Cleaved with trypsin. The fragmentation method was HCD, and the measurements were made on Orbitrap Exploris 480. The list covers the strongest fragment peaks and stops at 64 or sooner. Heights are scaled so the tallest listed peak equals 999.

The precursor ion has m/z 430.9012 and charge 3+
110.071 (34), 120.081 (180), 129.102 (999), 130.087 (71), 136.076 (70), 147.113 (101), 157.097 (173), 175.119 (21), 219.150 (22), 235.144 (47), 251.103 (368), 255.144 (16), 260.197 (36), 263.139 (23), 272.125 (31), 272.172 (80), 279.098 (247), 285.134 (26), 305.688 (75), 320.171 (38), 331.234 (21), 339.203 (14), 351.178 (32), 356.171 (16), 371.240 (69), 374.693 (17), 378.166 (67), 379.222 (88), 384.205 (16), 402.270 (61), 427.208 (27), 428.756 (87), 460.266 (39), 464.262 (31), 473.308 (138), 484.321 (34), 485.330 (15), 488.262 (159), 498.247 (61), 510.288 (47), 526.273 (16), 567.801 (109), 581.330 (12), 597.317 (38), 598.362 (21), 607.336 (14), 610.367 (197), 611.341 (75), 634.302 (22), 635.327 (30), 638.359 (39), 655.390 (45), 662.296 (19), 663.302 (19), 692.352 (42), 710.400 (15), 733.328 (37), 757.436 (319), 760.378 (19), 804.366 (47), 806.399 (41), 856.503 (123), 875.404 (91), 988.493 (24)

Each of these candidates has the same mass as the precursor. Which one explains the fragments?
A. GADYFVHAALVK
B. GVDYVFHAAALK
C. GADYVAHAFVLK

(B)
Per candidate, the matched b and y ions number 1 for A, 15 for B and 2 for C.

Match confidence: 99%
Fragment annotation: 110.071 = imm(H), 120.081 = imm(F), 129.102 = a2, 130.087 = y1-NH3, 136.076 = imm(Y), 147.113 = y1, 157.097 = b2, 235.144 = int(YV-CO), 251.103 = int(DY-CO), 260.197 = y2, 263.139 = int(YV), 272.125 = b3, 279.098 = int(DY), 285.134 = int(FH), 305.688 = y6 2+, 331.234 = y3, 351.178 = int(HAAA), 356.171 = int(FHA), 378.166 = int(VDY), 379.222 = y7 2+, 384.205 = int(VFH), 402.270 = y4, 427.208 = int(FHAA), 428.756 = y8 2+, 473.308 = y5, 510.288 = y9 2+, 567.801 = y10 2+, 610.367 = y6, 757.436 = y7, 856.503 = y8
Probably mixed in: RYPAFGNLVPR (3+, m/z 430.58): 175.119 = y1, 272.172 = y2, 320.171 = b2, 371.240 = y3, 484.321 = y4, 488.262 = b4, 635.327 = b5, 655.390 = y6, 692.352 = b6, 806.399 = b7